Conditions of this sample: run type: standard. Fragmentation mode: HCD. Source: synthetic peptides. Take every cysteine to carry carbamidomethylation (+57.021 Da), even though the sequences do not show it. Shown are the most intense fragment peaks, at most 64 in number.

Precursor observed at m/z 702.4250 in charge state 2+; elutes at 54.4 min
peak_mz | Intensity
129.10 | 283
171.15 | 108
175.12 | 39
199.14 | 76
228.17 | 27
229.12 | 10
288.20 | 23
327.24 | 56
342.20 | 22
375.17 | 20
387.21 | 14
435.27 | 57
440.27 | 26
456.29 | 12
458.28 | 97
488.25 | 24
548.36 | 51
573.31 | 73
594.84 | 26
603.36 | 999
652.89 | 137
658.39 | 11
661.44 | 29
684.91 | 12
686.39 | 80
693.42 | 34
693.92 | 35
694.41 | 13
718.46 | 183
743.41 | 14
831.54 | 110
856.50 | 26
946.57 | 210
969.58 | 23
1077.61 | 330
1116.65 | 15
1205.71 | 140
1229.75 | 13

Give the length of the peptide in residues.
12 residues in total.

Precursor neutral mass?
The value is 1402.835 Da, the product of (m/z − 1.00728) and 2.

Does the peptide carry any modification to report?
No modifications to list.

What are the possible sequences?
VVKMDLGLLFLR (99%)

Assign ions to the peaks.
603.36  y10++
1077.61  y9
946.57  y8
718.46  y6
1205.71  y10
652.89  y11++
831.54  y7
171.15  a2
458.28  b4
686.39  b6
199.14  b2
573.31  b5
435.27  y3
327.24  b3
548.36  y4
175.12  y1
693.92  prec-H2O++ isotope
693.42  prec-H2O++
661.44  y5
228.17  VK internal
440.27  b4-H2O
856.50  b8
594.84  y10-NH3++
488.25  KMDL internal
969.58  b9
288.20  y2
375.17  KMD internal
1116.65  b10
743.41  b7
658.39  a6
229.12  DL internal